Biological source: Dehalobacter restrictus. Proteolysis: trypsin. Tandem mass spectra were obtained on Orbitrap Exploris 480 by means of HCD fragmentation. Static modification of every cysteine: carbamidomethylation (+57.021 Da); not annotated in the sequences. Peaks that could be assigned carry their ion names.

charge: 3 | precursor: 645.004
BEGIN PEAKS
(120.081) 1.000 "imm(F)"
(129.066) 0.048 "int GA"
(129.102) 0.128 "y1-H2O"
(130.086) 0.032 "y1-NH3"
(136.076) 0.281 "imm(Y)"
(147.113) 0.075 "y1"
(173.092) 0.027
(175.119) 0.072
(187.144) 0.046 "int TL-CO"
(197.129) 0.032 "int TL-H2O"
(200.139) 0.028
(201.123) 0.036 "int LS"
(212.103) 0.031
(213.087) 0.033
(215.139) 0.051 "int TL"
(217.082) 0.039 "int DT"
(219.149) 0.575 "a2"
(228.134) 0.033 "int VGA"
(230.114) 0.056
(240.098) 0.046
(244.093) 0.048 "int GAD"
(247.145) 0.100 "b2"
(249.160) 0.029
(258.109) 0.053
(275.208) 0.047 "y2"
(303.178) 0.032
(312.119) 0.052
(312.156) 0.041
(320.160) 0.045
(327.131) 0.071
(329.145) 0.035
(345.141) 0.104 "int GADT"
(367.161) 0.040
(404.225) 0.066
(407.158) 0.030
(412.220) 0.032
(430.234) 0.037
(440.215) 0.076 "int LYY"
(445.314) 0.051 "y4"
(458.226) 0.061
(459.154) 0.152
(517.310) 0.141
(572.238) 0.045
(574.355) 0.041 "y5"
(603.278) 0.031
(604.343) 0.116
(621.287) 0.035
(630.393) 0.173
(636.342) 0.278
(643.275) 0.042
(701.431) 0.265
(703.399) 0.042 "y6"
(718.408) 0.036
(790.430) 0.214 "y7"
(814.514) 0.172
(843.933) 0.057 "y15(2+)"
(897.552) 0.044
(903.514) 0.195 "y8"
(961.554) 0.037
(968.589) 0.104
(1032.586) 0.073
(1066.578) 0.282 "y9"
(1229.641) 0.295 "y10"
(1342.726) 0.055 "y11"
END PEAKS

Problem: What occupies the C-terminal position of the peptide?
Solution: Lysine, written K.

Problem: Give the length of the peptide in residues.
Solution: A total of 17 residues.

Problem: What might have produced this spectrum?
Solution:
- FVGADTLYYLSEEGLKK - 99%
Looks chimeric with: QEAM[Oxidation]LAILTGAR/2 at m/z 645.35, with y1 at 175.119 | b2 at 258.109 | y3 at 303.178 | b3 at 329.145 | y4 at 404.225 | y5 at 517.310 | y6 at 630.393 | y7 at 701.431 | y8 at 814.514 | y9 at 961.554 | y10 at 1032.586